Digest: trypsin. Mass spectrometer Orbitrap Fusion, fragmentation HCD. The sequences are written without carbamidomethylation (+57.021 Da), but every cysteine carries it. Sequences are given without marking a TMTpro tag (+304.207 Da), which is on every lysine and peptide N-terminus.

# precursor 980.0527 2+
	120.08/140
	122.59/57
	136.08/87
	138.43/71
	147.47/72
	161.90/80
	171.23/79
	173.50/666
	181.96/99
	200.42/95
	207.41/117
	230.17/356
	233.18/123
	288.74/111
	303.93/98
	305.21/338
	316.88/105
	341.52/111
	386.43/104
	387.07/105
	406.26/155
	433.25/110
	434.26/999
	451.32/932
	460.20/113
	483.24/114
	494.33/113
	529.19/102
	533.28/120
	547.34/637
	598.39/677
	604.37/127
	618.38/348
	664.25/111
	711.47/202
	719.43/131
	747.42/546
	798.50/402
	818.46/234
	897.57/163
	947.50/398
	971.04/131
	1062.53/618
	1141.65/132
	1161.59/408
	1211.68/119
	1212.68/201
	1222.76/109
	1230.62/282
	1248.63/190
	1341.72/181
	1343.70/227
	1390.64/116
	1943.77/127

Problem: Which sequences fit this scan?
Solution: ELAEAEDVSIFK
Probability: 99%
Not ruled out: nothing close

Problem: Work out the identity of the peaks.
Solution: F immonium (120.08), cleaved tag (305.21), a1 (406.26), b1 (434.26), y1 (451.32), b2 (547.34), y2 (598.39), b3 (618.38), y3 (711.47), a4 (719.43), b4 (747.42), y4 (798.50), b5 (818.46), y5 (897.57), b6 (947.50), p-H2O(2+) (971.04), b7 (1062.53), y7 (1141.65), b8 (1161.59), y8 (1212.68), b9-H2O (1230.62), b9 (1248.63), y9 (1341.72), b10-H2O (1343.70)

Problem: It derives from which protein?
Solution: ATP synthase F(0) complex subunit e, mitochondrial (Atp5me, P29419), residues 60 to 71; it is shared, with other genes numbering 1.

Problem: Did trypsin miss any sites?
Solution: No site was missed.

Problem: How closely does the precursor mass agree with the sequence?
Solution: Calculated m/z: 980.0502; error: +2.6 ppm.

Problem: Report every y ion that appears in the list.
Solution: y1, y2, y3, y4, y5, y7, y8 and y9.